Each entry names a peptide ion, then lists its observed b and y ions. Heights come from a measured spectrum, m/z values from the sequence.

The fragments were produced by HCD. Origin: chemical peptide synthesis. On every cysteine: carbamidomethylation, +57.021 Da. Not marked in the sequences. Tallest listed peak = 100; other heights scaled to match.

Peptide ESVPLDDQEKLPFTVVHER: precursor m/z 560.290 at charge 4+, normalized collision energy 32
-----
mz:175.119 int:17 (y1)
mz:217.082 int:23 (b2)
mz:221.114 int:13 (y3^2)
mz:270.648 int:14 (y4^2)
mz:304.162 int:6 (y2)
mz:320.182 int:10 (y5^2)
mz:328.847 int:4 (y8^3)
mz:370.706 int:11 (y6^2)
mz:441.220 int:55 (y3)
mz:492.767 int:90 (y8^2)
mz:540.289 int:66 (y4)
mz:549.309 int:13 (y9^2)
mz:571.625 int:15 (y14^3)
mz:609.320 int:12 (y15^3)
mz:639.357 int:36 (y5)
mz:641.671 int:87 (y16^3)
mz:740.405 int:47 (y6)
mz:741.907 int:4 (y12^2)
mz:799.420 int:12 (y13^2)
mz:856.934 int:45 (y14^2)
mz:887.473 int:24 (y7)
mz:913.476 int:22 (y15^2)
mz:984.526 int:100 (y8)
mz:1097.610 int:11 (y9)
-----

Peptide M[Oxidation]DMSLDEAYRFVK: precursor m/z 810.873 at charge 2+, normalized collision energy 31
-----
mz:147.113 int:34 (y1)
mz:246.181 int:11 (y2)
mz:263.070 int:100 (b2)
mz:393.250 int:12 (y3)
mz:394.110 int:80 (b3)
mz:456.751 int:2 (y7^2)
mz:481.142 int:23 (b4)
mz:549.351 int:17 (y4)
mz:570.806 int:9 (y9^2)
mz:594.226 int:2 (b5)
mz:614.322 int:13 (y10^2)
mz:614.752 int:19 (b10^2)
mz:679.842 int:42 (y11^2)
mz:688.286 int:6 (b11^2)
mz:709.253 int:9 (b6)
mz:712.414 int:26 (y5)
mz:737.356 int:11 (y12^2)
mz:783.451 int:44 (y6)
mz:912.494 int:71 (y7)
mz:1027.521 int:99 (y8)
mz:1140.605 int:56 (y9)
mz:1227.637 int:88 (y10)
mz:1358.677 int:22 (y11)
mz:1375.566 int:3 (b11)
mz:1473.704 int:8 (y12)
-----

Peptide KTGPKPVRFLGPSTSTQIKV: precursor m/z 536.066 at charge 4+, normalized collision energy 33
-----
mz:118.086 int:13 (y1)
mz:230.150 int:4 (b2)
mz:244.166 int:2 (y4^2)
mz:246.181 int:50 (y2)
mz:256.663 int:2 (b5^2)
mz:287.171 int:3 (b3)
mz:294.689 int:8 (y5^2)
mz:305.190 int:1 (b6^2)
mz:338.205 int:4 (y6^2)
mz:359.265 int:22 (y3)
mz:375.569 int:1 (b10^3)
mz:384.224 int:4 (b4)
mz:388.729 int:2 (y7^2)
mz:394.577 int:8 (b11^3)
mz:426.928 int:6 (b12^3)
mz:432.774 int:1 (b8^2)
mz:455.938 int:6 (b13^3)
mz:478.609 int:1 (y13^3)
mz:480.772 int:3 (y9^2)
mz:487.324 int:14 (y4)
mz:489.621 int:1 (b14^3)
mz:506.309 int:1 (b9^2)
mz:509.282 int:1 (y10^2)
mz:512.319 int:8 (b5)
mz:518.631 int:1 (b15^3)
mz:543.982 int:1 (y15^3)
mz:562.851 int:8 (b10^2)
mz:588.372 int:24 (y5)
mz:591.361 int:100 (b11^2)
mz:632.695 int:1 (b18^3)
mz:638.039 int:1 (y18^3)
mz:639.888 int:3 (b12^2)
mz:671.721 int:2 (y19^3)
mz:675.393 int:38 (b19^3)
mz:675.404 int:38 (y6)
mz:683.404 int:30 (b13^2)
mz:717.409 int:2 (y13^2)
mz:733.928 int:14 (b14^2)
mz:776.451 int:9 (y7)
mz:777.444 int:10 (b15^2)
mz:815.470 int:5 (y15^2)
mz:827.967 int:4 (b16^2)
mz:863.483 int:6 (y8)
mz:891.997 int:6 (b17^2)
mz:948.539 int:1 (b18^2)
-----

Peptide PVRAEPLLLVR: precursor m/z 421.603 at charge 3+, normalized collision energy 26
-----
mz:175.119 int:20 (y1)
mz:197.128 int:9 (b2)
mz:274.187 int:19 (y2)
mz:277.158 int:24 (b5^2)
mz:325.685 int:100 (b6^2)
mz:355.750 int:13 (y6^2)
mz:382.227 int:25 (b7^2)
mz:387.271 int:71 (y3)
mz:438.769 int:11 (b8^2)
mz:500.355 int:93 (y4)
mz:553.309 int:47 (b5)
mz:583.374 int:16 (y10^2)
mz:613.440 int:14 (y5)
mz:650.362 int:15 (b6)
mz:710.492 int:11 (y6)
mz:763.446 int:44 (b7)
mz:876.530 int:7 (b8)
-----

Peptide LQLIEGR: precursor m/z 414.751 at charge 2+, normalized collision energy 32
-----
mz:175.119 int:8 (y1)
mz:232.140 int:27 (y2)
mz:237.637 int:2 (y4^2)
mz:242.150 int:33 (b2)
mz:294.179 int:1 (y5^2)
mz:355.234 int:4 (b3)
mz:358.208 int:1 (y6^2)
mz:361.183 int:18 (y3)
mz:474.267 int:31 (y4)
mz:587.351 int:100 (y5)
mz:715.410 int:11 (y6)
-----